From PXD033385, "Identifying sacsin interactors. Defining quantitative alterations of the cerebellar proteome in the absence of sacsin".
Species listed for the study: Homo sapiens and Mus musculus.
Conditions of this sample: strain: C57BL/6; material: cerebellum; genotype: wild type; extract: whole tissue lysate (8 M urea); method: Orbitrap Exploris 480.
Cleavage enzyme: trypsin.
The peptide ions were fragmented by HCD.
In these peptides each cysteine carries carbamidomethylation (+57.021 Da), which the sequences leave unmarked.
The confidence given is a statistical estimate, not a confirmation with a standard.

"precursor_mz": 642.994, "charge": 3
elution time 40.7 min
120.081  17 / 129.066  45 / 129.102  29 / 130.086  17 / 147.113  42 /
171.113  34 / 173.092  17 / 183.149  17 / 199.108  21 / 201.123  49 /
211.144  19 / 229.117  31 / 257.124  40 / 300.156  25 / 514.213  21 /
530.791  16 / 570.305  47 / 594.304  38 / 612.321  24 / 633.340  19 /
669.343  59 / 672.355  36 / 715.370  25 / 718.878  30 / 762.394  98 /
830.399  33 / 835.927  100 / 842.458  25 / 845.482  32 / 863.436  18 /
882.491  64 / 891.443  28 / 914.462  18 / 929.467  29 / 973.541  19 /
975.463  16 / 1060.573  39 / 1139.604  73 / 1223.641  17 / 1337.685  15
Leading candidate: GAQFSVNYSQGSLRDAVK
Confidence in the match: very high, 99%
PTMs: none
Molecular formula: C83H131N25O28
Intensity explained: 56%
Bonds covered: 10 of 17
Protein's organism: Mus musculus
Neutral mass: 1925.960 Da
Order taken from the database: G1-A2, G11-V17
Matched peaks: 120.081 F immonium, 129.066 b2, 129.102 y1-H2O, 130.086 y1-NH3, 147.113 y1, 171.113 internal AV, 201.123 internal SL, 257.124 b3, 530.791 y10^2, 612.321 y11^2, 669.343 y12^2, 718.878 y13^2, 762.394 y14^2, 835.927 y15^2, 845.482 y8, 891.443 y16-NH3^2, 973.541 y9, 1060.573 y10, 1223.641 y11, 1337.685 y12